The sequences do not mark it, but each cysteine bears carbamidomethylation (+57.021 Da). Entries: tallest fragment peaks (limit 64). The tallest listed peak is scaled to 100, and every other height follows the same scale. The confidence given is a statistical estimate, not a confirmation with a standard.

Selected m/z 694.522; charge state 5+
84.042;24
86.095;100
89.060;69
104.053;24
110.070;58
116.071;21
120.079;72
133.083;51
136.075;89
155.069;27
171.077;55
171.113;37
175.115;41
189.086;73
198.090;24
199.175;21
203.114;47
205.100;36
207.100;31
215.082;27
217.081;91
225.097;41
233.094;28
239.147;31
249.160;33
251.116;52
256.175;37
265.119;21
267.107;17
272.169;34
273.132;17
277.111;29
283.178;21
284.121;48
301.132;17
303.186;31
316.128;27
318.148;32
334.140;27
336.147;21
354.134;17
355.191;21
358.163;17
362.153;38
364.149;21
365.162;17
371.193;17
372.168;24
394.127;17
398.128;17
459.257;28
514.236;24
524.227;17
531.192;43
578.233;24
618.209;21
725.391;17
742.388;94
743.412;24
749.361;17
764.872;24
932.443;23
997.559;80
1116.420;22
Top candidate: SEFMTMTSGTGLLYSTFSHYDDVRPGEVGQR
Confidence: low
Peak annotations:
175.115 y1
303.186 y2
459.257 y4
742.388 y7
997.559 y9
217.081 b2
364.149 b3
578.233 b5-H2O
189.086 a2
336.147 a3
284.121 internal-PGE
316.128 internal-TMT-H2O
334.140 internal-TMT
372.168 internal-FSH
394.127 internal-YDD
84.042 Imm-E-H2O
86.095 Imm-L/I
104.053 Imm-M
110.070 Imm-H
120.079 Imm-F
136.075 Imm-Y

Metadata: Protease used: trypsin.